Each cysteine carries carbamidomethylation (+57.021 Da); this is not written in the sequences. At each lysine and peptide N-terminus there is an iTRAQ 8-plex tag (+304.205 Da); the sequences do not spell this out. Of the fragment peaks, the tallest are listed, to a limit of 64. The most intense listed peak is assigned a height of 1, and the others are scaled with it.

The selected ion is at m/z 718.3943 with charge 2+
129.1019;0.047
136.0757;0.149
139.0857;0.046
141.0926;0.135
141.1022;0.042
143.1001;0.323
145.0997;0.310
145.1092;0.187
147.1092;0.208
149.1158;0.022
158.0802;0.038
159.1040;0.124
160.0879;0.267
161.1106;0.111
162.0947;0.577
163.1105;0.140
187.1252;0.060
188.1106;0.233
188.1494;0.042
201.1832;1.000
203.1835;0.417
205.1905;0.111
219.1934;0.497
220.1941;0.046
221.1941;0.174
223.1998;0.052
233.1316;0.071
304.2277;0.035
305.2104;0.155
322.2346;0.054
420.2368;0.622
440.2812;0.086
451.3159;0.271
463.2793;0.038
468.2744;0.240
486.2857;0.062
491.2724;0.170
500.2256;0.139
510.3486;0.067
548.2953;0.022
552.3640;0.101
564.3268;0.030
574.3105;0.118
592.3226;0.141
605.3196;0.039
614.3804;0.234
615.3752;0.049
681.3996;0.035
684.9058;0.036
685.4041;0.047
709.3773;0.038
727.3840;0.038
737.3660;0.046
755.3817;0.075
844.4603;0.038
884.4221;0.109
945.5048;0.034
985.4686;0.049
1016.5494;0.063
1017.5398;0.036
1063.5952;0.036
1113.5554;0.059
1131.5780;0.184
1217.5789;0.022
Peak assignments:
immonium Y	136.0757
intact tag	305.2104
b1	420.2368
y1	451.3159
a2	463.2793
b2	491.2724
y2	552.3640
a3	564.3268
b3-H2O	574.3105
b3	592.3226
y3	681.3996
p-H2O 2+	709.3773
a4	727.3840
b4-H2O	737.3660
b4	755.3817
y4	844.4603
b5	884.4221
y5	945.5048
b6	985.4686
y6	1016.5494
Best hit: DATYETK (confident)
Modified residues: only the fixed ones | Theoretical neutral mass: 1434.7816 Da | Measured neutral mass: 1434.774 Da | Peptide ends: one end was not made by the enzyme

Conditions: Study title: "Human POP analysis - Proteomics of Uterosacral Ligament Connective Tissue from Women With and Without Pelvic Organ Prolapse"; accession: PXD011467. Sample organism: Homo sapiens. Sample details: material: uterosacral ligament connective tissue. Digestion: trypsin. The mass spectrometer used for acquisition was Q Exactive.